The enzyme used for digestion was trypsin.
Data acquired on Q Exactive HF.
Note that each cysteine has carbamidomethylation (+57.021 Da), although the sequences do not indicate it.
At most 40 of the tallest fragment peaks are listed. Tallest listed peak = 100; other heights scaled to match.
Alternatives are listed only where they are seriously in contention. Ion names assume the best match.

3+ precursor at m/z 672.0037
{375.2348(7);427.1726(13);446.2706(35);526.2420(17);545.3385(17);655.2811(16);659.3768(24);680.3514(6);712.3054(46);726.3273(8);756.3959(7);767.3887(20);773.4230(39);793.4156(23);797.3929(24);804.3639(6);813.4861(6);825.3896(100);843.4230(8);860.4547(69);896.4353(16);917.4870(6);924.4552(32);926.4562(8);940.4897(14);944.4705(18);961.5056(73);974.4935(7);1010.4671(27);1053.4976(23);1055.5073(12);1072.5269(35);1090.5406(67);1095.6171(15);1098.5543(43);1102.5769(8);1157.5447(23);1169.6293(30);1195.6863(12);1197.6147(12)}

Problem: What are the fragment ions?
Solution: 375.2348 (y3), 427.1726 (b4), 446.2706 (y4), 526.2420 (b5), 545.3385 (y5), 655.2811 (b6), 659.3768 (y6), 712.3054 (b7), 726.3273 (b14-H2O^2), 756.3959 (y7-NH3), 773.4230 (y7), 797.3929 (a8), 825.3896 (b8), 843.4230 (y8-NH3), 860.4547 (y8), 924.4552 (b9), 944.4705 (y9-NH3), 961.5056 (y9), 1053.4976 (b10), 1072.5269 (y10-H2O), 1090.5406 (y10)

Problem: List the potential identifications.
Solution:
  MSHAVEGLVETSNNVASLR [99%]